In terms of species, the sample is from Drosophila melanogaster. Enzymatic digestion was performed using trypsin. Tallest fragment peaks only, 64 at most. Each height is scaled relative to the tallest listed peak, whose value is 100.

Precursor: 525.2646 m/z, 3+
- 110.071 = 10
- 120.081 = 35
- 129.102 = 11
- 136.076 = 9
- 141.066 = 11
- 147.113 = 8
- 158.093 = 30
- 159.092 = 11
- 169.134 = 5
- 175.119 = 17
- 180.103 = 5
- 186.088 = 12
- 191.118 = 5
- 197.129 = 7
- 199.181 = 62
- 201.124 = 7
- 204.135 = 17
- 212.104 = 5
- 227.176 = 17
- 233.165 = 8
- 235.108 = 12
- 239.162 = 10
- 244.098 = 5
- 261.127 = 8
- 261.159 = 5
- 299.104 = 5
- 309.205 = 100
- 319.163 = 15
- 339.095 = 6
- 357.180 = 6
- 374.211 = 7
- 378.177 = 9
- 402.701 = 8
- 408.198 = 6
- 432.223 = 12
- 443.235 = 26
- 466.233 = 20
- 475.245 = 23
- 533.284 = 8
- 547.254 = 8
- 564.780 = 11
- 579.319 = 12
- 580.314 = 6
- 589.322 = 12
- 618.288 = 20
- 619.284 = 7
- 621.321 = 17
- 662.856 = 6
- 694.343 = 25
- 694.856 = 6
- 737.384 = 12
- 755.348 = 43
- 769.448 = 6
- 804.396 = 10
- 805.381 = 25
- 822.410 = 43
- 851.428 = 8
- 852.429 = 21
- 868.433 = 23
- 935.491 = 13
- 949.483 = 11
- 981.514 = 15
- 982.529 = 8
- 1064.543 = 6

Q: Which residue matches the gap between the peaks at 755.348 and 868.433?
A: Between the peaks lies a gap of 113.085, matching leucine or isoleucine (L/I), for which the residue mass is 113.084.

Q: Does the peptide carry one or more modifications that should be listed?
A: Yes. Modification list: oxidation on M5.

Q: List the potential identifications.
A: NAFLM[Oxidation]LLHADQER
Certainty: firm

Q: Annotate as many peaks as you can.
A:
imm H 110.07
imm F 120.08
a2 158.09
y1 175.12
b2 186.09
int. LM[Oxidation]L 374.21
y6++ 378.18
int. FLM[Oxidation] 408.20
y3 432.22
y4 547.25
y9++ 564.78
y10-CH4SO++ 589.32
y5 618.29
y10++ 621.32
y11-CH4SO++ 662.86
y11++ 694.86
y6 755.35
y7 868.43
y8 981.51

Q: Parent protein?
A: Coatomer subunit beta (betaCOP, P45437), residues 190 to 202.

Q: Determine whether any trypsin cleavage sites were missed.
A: Missed cleavages: none.